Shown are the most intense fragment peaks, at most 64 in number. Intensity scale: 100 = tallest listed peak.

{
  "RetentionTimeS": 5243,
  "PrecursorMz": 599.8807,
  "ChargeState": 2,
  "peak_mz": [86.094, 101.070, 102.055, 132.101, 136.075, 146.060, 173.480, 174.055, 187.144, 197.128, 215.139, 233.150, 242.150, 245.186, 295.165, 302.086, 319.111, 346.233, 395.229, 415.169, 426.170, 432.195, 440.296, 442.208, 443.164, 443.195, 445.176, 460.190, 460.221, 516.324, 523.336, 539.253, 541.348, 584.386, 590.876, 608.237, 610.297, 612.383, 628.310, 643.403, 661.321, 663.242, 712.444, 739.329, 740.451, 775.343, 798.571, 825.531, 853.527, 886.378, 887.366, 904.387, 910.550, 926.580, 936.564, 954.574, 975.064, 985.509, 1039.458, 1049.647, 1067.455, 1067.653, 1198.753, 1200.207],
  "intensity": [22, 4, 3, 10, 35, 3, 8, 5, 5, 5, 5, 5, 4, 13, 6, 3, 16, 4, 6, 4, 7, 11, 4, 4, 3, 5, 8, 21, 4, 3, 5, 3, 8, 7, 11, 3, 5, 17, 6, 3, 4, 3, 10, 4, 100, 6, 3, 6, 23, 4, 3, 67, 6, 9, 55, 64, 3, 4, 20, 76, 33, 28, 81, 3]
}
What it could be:
1) RLLGTAQLTLL - 99%
Elemental formula: C54H99N15O15
Calculated monoisotopic mass: 1197.7445 Da
Error: +1.9 ppm
Share of listed intensity explained: 62%
Observed mass: 1197.747 Da
Order not fixed by the main ion series: R1-G4
Fragment annotation:
| m/z | ion |
|---|---|
| 86.09 | immonium L/I |
| 101.07 | immonium Q |
| 132.10 | y1+ |
| 187.14 | LT-CO internal |
| 197.13 | LT-H2O internal |
| 215.14 | LT internal |
| 242.15 | QL internal |
| 245.19 | y2+ |
| 346.23 | y3+ |
| 440.30 | b4+ |
| 523.34 | b5-H2O+ |
| 541.35 | b5+ |
| 584.39 | a6+ |
| 590.88 | parent-H2O++ |
| 612.38 | b6+ |
| 712.44 | a7+ |
| 740.45 | b7+ |
| 825.53 | a8+ |
| 853.53 | b8+ |
| 926.58 | a9+ |
| 936.56 | b9-H2O+ |
| 954.57 | b9+ |
| 1049.65 | b10-H2O+ |
| 1067.65 | b10+ |
| 1198.75 | parent+ |

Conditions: Species sampled: Homo sapiens. Conditions of this sample: run type: fraction series; strain: SK-N-MC expressing HLA-A*02:01; material: cells; health: Ewing sarcoma; treatment: untreated; extract: HLA class I peptides (bb7.2 immunoprecipitation); fraction: 4. Digestion protocol: none (no protease). Mass spectrometer used: Orbitrap Fusion.